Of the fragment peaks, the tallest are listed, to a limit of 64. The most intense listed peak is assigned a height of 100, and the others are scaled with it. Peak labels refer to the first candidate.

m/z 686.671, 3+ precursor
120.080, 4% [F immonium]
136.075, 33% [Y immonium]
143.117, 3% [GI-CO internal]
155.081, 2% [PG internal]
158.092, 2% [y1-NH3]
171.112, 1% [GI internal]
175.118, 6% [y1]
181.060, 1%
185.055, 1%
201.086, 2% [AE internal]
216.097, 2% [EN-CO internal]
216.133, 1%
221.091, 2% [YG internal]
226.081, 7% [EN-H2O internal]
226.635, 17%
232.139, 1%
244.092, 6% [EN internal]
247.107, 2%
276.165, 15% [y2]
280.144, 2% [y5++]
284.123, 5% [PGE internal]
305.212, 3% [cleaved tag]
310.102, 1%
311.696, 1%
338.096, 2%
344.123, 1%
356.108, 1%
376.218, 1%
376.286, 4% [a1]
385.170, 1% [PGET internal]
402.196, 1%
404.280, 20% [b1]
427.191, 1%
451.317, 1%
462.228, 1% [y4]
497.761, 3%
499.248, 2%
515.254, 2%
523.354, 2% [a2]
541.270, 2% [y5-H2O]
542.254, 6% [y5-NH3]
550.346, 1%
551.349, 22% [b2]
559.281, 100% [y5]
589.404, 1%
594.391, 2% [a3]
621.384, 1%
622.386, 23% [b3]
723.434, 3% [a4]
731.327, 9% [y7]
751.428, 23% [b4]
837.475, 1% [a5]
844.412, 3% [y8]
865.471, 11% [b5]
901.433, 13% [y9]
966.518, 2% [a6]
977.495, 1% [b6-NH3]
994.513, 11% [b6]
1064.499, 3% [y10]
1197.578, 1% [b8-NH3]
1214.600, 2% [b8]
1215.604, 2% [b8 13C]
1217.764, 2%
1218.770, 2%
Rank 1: (tmtpro)-VFAENEYGIGDPGETR, confident
Calculated mass: 2057.0026 Da
Bonds covered: 13 of 15
Protein: Titin (Ttn, A2ASS6)
Taxon: Mus musculus

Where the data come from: Derived from Mus musculus. Tissue fractions run on short SDS gels, in-gel trypsin digestion, 18-plex TMT labelling, pooled, basic pH reverse-phase HPLC fractionation, nano C18 LC-MS/MS (90 min) on Orbitrap Exploris 480, data-dependent HCD. Sample conditions: material: tibialis anterior muscle; fraction: 54. Peptides were produced with trypsin as the protease. The instrument in this experiment was Orbitrap Exploris 480; ions were fragmented by HCD.